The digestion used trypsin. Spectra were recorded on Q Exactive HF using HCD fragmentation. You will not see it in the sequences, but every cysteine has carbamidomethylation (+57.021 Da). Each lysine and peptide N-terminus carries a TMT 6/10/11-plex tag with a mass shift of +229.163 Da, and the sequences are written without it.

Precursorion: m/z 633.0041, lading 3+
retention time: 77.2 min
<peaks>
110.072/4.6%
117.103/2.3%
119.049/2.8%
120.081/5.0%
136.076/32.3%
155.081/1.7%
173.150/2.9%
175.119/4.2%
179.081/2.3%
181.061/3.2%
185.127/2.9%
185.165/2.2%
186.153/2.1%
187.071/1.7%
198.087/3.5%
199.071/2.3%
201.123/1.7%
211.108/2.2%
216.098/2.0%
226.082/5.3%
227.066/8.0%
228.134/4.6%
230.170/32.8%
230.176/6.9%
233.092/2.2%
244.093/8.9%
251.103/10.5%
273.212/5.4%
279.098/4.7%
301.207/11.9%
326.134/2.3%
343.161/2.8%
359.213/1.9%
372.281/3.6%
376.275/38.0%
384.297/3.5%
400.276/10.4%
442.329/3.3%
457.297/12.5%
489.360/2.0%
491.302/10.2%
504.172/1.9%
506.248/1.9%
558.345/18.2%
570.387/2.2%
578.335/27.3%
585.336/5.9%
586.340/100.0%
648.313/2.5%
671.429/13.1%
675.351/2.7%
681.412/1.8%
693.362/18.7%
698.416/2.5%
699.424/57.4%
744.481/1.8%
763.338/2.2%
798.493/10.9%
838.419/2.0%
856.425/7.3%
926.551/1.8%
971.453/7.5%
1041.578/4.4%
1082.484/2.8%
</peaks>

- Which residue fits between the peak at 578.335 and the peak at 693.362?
  Between the peaks lies a gap of 115.027, matching aspartate (D), for which the residue mass is 115.027.

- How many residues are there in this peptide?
  Residues: 13.

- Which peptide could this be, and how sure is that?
  AVGEIVQDYDSDK
P(correct): 99%

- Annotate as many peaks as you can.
  immonium Y at 136.076, internal-GE at 187.071, internal-QD-CO at 216.098, internal-VQ at 228.134, whole tag at 230.170, internal-QD at 244.093, internal-DY-CO at 251.103, a(1) at 273.212, internal-DY at 279.098, b(1) at 301.207, internal-VQD at 343.161, a(2) at 372.281, y(1) at 376.275, b(2) at 400.276, b(3) at 457.297, y(2) at 491.302, a(4) at 558.345, y(3) at 578.335, b(4) at 586.340, a(5) at 671.429, y(4)-H2O at 675.351, b(5)-H2O at 681.412, y(4) at 693.362, b(5) at 699.424, b(6) at 798.493, y(5)-H2O at 838.419, y(5) at 856.425, b(7) at 926.551, y(6) at 971.453, b(8) at 1041.578, y(7)-NH3 at 1082.484

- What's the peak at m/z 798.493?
  m/z 798.493 is b(6): the first 6 residues (AVGEIV), charge 1+.